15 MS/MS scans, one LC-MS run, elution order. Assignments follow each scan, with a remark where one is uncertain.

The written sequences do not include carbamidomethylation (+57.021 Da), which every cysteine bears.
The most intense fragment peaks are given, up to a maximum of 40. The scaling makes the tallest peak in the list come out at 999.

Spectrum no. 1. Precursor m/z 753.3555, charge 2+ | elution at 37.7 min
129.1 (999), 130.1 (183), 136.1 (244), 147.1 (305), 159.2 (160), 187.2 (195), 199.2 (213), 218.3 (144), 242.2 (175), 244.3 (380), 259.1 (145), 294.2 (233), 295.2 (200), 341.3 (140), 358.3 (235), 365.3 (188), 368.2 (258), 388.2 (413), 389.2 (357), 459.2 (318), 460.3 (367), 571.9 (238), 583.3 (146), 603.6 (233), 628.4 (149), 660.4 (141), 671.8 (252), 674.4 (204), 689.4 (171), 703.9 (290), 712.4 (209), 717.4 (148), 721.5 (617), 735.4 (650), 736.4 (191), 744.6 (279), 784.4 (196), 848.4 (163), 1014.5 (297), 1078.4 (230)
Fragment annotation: 147.1 -> y1, 218.3 -> y2, 365.3 -> y3, 583.3 -> y4, 848.4 -> y6, 1078.4 -> y8, 660.4 -> y10++, 703.9 -> y11++, 187.2 -> b2, 129.1 -> y1-H2O, 159.2 -> a2, 744.6 -> p-H2O++
Likeliest peptide: VSLKDDHQW[Dioxidation]M[Oxidation]AK (fairly confident, 90%)
Error: -1.0 ppm
Bonds covered: 8 of 11
Residues whose order the peaks leave open: L3-K4, H7-Q8

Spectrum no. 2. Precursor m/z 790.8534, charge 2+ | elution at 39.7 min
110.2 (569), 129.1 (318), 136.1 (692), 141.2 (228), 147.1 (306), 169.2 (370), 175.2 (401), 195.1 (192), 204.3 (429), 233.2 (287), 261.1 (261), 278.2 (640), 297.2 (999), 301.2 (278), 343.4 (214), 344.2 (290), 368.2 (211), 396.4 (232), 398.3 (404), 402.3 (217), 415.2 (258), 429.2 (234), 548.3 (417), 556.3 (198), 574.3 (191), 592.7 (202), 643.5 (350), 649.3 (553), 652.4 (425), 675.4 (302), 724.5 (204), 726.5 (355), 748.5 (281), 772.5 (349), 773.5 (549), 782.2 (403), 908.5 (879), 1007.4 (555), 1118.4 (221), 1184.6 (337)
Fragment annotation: 147.1 -> y1, 204.3 -> y2, 548.3 -> y5, 649.3 -> y6, 748.5 -> y7, 908.5 -> y8, 1007.4 -> y9, 652.4 -> y12++, 278.2 -> b2, 574.3 -> b5, 129.1 -> y1-H2O, 301.2 -> y3-H2O, 261.1 -> b2-NH3, 429.2 -> b4-NH3, 556.3 -> b5-H2O, 782.2 -> p-H2O++
Likeliest peptide: YNPAQVCVTNDN[Deamidated]GK (fairly confident, 85%) or YNPAQVCVTN[Deamidated]DNGK (doubtful, 10%)
Error: -0.9 ppm
Bonds covered: 8 of 13
Residues whose order the peaks leave open: Y1-N2, P3-Q5, N10-N12

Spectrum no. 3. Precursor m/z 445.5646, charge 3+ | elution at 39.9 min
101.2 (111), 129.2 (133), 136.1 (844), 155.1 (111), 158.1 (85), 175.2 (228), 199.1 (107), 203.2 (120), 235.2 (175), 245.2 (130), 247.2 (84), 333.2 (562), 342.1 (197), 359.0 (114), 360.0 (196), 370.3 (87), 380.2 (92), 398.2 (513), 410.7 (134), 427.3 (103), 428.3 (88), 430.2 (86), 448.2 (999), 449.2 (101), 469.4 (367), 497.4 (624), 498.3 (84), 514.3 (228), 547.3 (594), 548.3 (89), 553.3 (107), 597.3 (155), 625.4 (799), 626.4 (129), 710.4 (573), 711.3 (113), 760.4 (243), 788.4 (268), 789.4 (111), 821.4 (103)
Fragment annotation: 175.2 -> y1, 333.2 -> y3, 448.2 -> y4, 547.3 -> y5, 710.4 -> y6, 469.4 -> y8++, 398.2 -> b4, 497.4 -> b5, 625.4 -> b6, 788.4 -> b7, 158.1 -> y1-NH3, 245.2 -> y2-NH3, 821.4 -> y7-NH3, 410.7 -> y7-H2O++, 380.2 -> b4-H2O, 370.3 -> a4, 136.1 -> imm(Y), 449.2 -> y4 isotope, 498.3 -> b5 isotope, 548.3 -> y5 isotope, 626.4 -> b6 isotope, 711.3 -> y6 isotope, 789.4 -> b7 isotope
Likeliest peptide: [Formyl]-RGGVVQYVDASR (leaning, 65%)

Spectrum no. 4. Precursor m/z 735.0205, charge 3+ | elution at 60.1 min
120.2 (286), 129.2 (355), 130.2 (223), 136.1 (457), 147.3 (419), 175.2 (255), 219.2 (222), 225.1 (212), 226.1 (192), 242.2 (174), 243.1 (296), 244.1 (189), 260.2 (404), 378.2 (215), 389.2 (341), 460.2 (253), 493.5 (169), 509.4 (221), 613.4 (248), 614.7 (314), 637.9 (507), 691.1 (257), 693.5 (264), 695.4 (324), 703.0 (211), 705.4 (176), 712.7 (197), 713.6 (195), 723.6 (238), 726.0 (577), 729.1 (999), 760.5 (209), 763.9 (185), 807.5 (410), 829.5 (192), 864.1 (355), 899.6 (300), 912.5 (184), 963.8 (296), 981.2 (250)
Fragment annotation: 147.3 -> y1, 260.2 -> y2, 389.2 -> y3, 760.5 -> y7, 637.9 -> y11++, 695.4 -> y12++, 763.9 -> y13++, 864.1 -> y15++, 899.6 -> y16++, 981.2 -> y17++, 243.1 -> b2, 129.2 -> y1-H2O, 242.2 -> y2-H2O, 225.1 -> b2-H2O, 460.2 -> b4-NH3, 912.5 -> b8-NH3, 378.2 -> a3, 807.5 -> y14++ or b14++, 729.1 -> p-H2O+++, 136.1 -> imm(Y)
Likeliest peptide: QNYALSHN[Deamidated]GRWDLGNSELK (confident, 98%)
Error: -2.6 ppm
Bonds covered: 10 of 18
Residues whose order the peaks leave open: Q1-N2, L5-S6, G9-D12, L13-S16

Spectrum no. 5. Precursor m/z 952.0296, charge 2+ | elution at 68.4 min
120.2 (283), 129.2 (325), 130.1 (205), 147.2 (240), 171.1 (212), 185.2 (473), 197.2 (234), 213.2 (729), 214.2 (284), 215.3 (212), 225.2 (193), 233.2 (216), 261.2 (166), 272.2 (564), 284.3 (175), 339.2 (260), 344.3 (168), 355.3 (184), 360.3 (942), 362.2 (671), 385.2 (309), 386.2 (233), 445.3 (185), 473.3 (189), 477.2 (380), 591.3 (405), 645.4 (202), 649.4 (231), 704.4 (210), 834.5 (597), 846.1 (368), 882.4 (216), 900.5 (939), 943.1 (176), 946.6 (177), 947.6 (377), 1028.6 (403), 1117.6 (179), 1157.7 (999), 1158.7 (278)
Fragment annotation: 147.2 -> y1, 362.2 -> y4, 477.2 -> y5, 591.3 -> y6, 704.4 -> y7, 900.5 -> y9, 1028.6 -> y10, 846.1 -> y16++, 213.2 -> b2, 360.3 -> b3, 473.3 -> b4, 129.2 -> y1-H2O, 344.3 -> y4-H2O, 185.2 -> a2, 445.3 -> a4, 943.1 -> p-H2O++, 120.2 -> imm(F)
Likeliest peptide: LVFITDSVKPVINN[Deamidated]GGTK (confident, 99%)
Error: -0.8 ppm
Bonds covered: 10 of 17
Residues whose order the peaks leave open: L1-V2, T5-V8, P10-V11, G15-T17

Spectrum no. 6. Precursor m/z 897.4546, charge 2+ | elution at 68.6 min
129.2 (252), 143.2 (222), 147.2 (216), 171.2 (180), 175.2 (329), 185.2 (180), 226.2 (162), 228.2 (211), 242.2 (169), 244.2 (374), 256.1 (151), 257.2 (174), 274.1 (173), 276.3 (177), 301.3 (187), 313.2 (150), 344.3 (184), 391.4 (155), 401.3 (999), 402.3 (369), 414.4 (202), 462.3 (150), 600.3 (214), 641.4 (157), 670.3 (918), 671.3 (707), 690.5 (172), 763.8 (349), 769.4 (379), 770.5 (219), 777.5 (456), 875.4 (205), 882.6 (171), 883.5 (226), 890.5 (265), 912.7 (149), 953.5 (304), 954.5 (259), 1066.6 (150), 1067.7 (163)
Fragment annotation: 175.2 -> y1, 401.3 -> y3, 670.3 -> y6, 769.4 -> y7, 882.6 -> y8, 953.5 -> y9, 1066.6 -> y10, 344.3 -> b3, 600.3 -> b6, 402.3 -> y3 isotope, 770.5 -> y7 isotope
Likeliest peptide: N[Deamidated]DLQGAQLAIVPGDPER (fairly confident, 95%)
Error: -0.5 ppm
Bonds covered: 9 of 16
Residues whose order the peaks leave open: N1-L3, Q4-A6, P12-D14, P15-E16

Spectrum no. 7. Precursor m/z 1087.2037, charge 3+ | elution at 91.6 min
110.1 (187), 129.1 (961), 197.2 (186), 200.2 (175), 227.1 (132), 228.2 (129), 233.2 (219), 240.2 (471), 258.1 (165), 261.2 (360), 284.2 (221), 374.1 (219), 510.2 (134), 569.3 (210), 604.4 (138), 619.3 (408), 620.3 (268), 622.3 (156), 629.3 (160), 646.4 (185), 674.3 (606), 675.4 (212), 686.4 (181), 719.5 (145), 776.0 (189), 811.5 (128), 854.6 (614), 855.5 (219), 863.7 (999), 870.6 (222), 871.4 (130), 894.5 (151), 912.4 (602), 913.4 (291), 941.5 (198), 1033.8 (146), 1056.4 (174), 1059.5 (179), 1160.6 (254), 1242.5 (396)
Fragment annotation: 284.2 -> y2, 629.3 -> y5, 686.4 -> y6, 912.4 -> y8, 1059.5 -> y9, 1160.6 -> y10, 622.3 -> b11++, 863.7 -> b15++, 129.1 -> y1-H2O, 894.5 -> y8-H2O, 110.1 -> imm(H), 913.4 -> y8 isotope
Likeliest peptide: [Carbamyl]-DRFNVPVADADLEKLPYITFPEGSEEHK (doubtful, 15%) or [Carbamyl]-DRFNVPVADADIEKLPYITFPEGSEEHK (doubtful, 15%)

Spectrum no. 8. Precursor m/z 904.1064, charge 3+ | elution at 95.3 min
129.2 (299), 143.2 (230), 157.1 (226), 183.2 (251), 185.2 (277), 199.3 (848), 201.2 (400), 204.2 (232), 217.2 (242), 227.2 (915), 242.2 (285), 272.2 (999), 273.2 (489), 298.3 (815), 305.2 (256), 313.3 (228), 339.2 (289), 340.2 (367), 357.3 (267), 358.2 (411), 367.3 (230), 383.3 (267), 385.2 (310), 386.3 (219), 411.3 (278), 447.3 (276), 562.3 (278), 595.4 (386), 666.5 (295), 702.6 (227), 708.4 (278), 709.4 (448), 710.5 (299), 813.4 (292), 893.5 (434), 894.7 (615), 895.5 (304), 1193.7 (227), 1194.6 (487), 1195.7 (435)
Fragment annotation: 595.4 -> y5, 666.5 -> y6, 813.4 -> y7, 227.2 -> b2, 298.3 -> b3, 411.3 -> b4, 157.1 -> y1-H2O, 199.3 -> a2, 383.3 -> a4
Likeliest peptide: ILALIDDM[Oxidation]VEHASDDELFASGYLR with an M+1 precursor (fairly confident, 90%)
Bonds covered: 6 of 23
Residues whose order the peaks leave open: I5-L17, S20-R24

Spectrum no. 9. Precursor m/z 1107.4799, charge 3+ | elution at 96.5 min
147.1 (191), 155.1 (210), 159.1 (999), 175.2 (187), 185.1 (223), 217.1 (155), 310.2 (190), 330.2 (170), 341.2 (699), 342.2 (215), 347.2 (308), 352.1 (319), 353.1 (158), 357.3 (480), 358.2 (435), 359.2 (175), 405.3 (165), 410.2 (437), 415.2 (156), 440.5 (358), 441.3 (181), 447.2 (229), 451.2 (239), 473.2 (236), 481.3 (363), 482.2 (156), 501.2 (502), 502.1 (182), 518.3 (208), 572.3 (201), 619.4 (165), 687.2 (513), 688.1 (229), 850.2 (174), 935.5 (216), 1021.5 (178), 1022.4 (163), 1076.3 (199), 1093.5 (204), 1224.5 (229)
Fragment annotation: 147.1 -> y1, 310.2 -> y2, 447.2 -> y3, 518.3 -> y4, 619.4 -> y5, 1021.5 -> y9, 155.1 -> b2, 341.2 -> b3, 501.2 -> b4, 572.3 -> b5, 687.2 -> b6, 473.2 -> a4, 159.1 -> imm(W), 502.1 -> b4 isotope, 688.1 -> b6 isotope
Likeliest peptide: [Delta:H(2)C(2)]-AGWCADYNEPTSFLNTMLSDSSNNTAHYK (tentative, 40%)

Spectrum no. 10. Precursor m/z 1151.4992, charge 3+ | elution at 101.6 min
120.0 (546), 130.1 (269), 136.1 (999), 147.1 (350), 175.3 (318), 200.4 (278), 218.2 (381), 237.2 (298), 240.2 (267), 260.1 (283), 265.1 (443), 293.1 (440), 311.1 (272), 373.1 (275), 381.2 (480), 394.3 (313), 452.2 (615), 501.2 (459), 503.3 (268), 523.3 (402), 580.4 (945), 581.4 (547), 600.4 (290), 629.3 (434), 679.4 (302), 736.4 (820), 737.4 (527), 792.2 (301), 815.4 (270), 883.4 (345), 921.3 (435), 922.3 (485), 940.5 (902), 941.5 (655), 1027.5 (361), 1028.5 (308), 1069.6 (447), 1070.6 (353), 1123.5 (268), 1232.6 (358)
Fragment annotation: 147.1 -> y1, 218.2 -> y2, 381.2 -> y3, 452.2 -> y4, 523.3 -> y5, 580.4 -> y6, 679.4 -> y7, 736.4 -> y8, 883.4 -> y9, 940.5 -> y10, 1069.6 -> y11, 1232.6 -> y12, 501.2 -> b4, 629.3 -> b6, 792.2 -> b7, 921.3 -> b8, 1123.5 -> b10, 130.1 -> y1-NH3, 120.0 -> imm(F), 136.1 -> imm(Y), 941.5 -> y10 isotope, 1070.6 -> y11 isotope
Likeliest peptide: NDRDGAYESN[Deamidated]GDGFGLSATYEYEGFGVGAAYAK (fairly confident, 90%)
Error: +0.1 ppm
Bonds covered: 17 of 32
Residues whose order the peaks leave open: N1-D4, G5-A6, S9-N10, G11-E21

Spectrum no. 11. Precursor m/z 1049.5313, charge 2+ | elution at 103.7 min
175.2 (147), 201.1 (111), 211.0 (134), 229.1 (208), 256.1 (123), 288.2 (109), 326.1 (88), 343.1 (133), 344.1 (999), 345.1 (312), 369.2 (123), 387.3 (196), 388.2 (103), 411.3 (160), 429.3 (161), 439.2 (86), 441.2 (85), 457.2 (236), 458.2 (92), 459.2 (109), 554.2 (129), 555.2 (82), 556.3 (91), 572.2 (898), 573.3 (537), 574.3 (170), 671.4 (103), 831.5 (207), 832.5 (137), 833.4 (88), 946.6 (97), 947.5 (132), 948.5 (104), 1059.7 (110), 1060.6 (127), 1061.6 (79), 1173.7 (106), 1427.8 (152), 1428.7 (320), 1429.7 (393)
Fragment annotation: 175.2 -> y1, 288.2 -> y2, 387.3 -> y3, 831.5 -> y7, 946.6 -> y8, 1059.7 -> y9, 1427.8 -> y13, 229.1 -> b2, 344.1 -> b3, 457.2 -> b4, 572.2 -> b5, 671.4 -> b6, 369.2 -> y3-H2O, 211.0 -> b2-H2O, 326.1 -> b3-H2O, 439.2 -> b4-H2O, 554.2 -> b5-H2O, 201.1 -> a2, 429.3 -> a4, 458.2 -> b4 isotope, 832.5 -> y7 isotope
Likeliest peptide: [Carbamyl]-ANDIDVPSALIDSEIDVLR (fairly confident, 85%)
Error: -5.2 ppm
Bonds covered: 11 of 18
Residues whose order the peaks leave open: A1-N2, P7-L10, S13-D16

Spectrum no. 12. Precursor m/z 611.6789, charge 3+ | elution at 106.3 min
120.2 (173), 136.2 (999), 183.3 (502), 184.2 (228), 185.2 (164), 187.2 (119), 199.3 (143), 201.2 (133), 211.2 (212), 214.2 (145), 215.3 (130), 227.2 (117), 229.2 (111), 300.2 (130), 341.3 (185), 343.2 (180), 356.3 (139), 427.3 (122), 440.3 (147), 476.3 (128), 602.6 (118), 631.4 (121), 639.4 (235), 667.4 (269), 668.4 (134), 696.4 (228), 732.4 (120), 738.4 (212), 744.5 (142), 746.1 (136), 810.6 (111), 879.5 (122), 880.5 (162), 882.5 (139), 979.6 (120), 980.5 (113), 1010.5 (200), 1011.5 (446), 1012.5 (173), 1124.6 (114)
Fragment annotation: 667.4 -> y5, 738.4 -> y6, 979.6 -> y8, 696.4 -> y12++, 746.1 -> y13++, 810.6 -> y14++, 214.2 -> b2, 343.2 -> b3, 668.4 -> y5 isotope
Likeliest peptide: VNQ[Deamidated]VAEVLQLAHLLER (tentative, 45%) or VN[Deamidated]QVAEVLQLAHLLER (tentative, 40%)

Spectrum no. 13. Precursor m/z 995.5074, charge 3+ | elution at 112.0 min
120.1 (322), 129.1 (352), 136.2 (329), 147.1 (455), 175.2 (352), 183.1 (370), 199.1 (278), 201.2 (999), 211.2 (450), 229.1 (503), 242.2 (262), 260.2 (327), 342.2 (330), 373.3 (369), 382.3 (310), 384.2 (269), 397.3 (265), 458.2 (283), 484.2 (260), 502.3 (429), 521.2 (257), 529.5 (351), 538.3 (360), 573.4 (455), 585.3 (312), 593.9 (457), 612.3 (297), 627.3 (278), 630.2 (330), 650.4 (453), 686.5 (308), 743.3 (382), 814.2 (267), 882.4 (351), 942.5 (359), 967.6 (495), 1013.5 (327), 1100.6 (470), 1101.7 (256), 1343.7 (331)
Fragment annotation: nothing assigned
Likeliest peptide: unidentified

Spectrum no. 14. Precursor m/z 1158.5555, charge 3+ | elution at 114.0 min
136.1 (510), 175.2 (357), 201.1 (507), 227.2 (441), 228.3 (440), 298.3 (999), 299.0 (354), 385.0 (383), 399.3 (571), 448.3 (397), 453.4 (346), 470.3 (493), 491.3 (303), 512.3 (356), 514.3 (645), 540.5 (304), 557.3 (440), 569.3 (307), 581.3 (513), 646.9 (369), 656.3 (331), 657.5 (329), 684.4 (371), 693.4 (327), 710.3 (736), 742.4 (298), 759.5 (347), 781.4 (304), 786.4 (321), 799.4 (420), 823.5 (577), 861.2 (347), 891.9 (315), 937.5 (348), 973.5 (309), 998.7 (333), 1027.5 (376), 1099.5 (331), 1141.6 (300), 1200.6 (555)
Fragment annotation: 175.2 -> y1, 453.4 -> y3, 227.2 -> y3++, 581.3 -> y4, 710.3 -> y5, 823.5 -> y6, 1099.5 -> y8, 1200.6 -> y9, 399.3 -> b3, 514.3 -> b4, 684.4 -> b6, 799.4 -> b7, 786.4 -> b14++, 136.1 -> imm(Y)
Likeliest peptide: RIEDGIN[Deamidated]QVQCSVAEYPEAITYLLEQYDR (leaning, 75%) or RIEDGINQVQ[Deamidated]CSVAEYPEAITYLLEQYDR (doubtful, 5%) or RIEDGINQ[Deamidated]VQCSVAEYPEAITYLLEQYDR (doubtful, 5%)

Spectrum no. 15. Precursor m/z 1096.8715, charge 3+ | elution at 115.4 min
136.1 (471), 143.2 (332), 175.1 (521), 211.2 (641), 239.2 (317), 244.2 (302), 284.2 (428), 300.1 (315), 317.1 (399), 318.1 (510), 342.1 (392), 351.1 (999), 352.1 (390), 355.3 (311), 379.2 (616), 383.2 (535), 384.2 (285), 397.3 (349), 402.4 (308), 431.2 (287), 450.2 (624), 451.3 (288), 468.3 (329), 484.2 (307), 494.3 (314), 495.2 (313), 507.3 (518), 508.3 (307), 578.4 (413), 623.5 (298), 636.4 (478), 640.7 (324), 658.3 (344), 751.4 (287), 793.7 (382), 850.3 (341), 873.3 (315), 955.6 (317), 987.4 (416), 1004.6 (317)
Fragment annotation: 175.1 -> y1, 402.4 -> y3, 636.4 -> y5, 751.4 -> y6, 987.4 -> y8, 284.2 -> b3, 397.3 -> b4, 468.3 -> b5, 379.2 -> b4-H2O, 450.2 -> b5-H2O, 507.3 -> b6-H2O, 136.1 -> imm(Y)
Likeliest peptide: EPGLAGAVLDEADIYCGVIADGLHVDYANIR with an M+2 precursor (fairly confident, 90%)
Bonds covered: 8 of 30
Residues whose order the peaks leave open: E1-G3, G6-L23, H24-V25, Y27-A28, N29-I30

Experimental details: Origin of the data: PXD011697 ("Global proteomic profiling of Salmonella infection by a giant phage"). Experimental condition: organism: Salmonella enterica serovar Typhimurium; material: cells; medium: M9CA medium with glucose. Protease for the digest: trypsin. Instrument: Orbitrap Fusion Lumos. MS2 resolution: low (0.5 m/z tolerance).